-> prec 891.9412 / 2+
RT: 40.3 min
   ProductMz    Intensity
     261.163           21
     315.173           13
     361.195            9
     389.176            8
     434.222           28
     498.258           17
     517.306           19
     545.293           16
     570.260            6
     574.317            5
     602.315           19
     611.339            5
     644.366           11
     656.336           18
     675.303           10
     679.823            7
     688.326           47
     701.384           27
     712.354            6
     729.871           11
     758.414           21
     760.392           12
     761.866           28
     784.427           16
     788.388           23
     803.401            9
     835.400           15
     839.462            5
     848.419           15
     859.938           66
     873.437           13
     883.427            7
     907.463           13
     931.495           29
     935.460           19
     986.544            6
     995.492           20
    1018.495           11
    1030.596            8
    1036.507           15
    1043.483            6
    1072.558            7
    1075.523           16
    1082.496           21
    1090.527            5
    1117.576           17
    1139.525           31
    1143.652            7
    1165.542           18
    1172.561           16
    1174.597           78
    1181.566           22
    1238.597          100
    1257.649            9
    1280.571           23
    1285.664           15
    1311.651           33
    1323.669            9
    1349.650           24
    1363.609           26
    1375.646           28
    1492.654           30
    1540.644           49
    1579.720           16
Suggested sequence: IFFHGWFM[+15.9949]GPLTEGK
How sure: near certain
Modified residues: oxidation on M8; Chemical formula: C87H119N19O20S; Error: +4.4 ppm; Order not shown by the fragments: P10-L11, T12-E13, G14-K15
Interpreted peaks:
261.163	b2
434.222	y4
498.258	internal PLTEG
545.293	b4
570.260	b9++
574.317	a5
602.315	b5
644.366	y6
679.823	y12-NH3++
688.326	y12++
701.384	y7
760.392	a6
761.866	y13++
784.427	y8-CH4SO
788.388	b6
803.401	y14-CH4SO++
835.400	y14++
848.419	y8
859.938	prec-CH4SO++
883.427	prec-NH3++
907.463	a7
931.495	y9-CH4SO
935.460	b7
995.492	y9
1018.495	b8-CH4SO
1075.523	b9-CH4SO
1082.496	b8
1117.576	y10-CH4SO
1139.525	b9
1174.597	y11-CH4SO
1181.566	y10
1238.597	y11
1285.664	b11-CH4SO
1311.651	y12-CH4SO
1349.650	b11
1375.646	y12
1579.720	b13

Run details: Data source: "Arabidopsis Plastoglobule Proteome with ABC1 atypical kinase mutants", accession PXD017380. Biological source: Arabidopsis thaliana. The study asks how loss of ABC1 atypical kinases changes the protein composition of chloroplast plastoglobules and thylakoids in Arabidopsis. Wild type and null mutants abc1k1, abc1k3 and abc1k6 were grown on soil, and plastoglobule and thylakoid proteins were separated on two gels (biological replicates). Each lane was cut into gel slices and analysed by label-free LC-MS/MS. Thylakoids pelleted from leaf homogenate; plastoglobules released by sonication and floated on sucrose, lyophilized; SDS-PAGE, lanes cut into 7 or 9 slices, in-gel trypsin digestion; label-free nano-LC-MS/MS on Q Exactive. Experimental condition: strain: Col-0; time: 2.5 weeks growth; medium: soil, 16 hour photoperiod. Digested with trypsin. Instrument used: Q Exactive.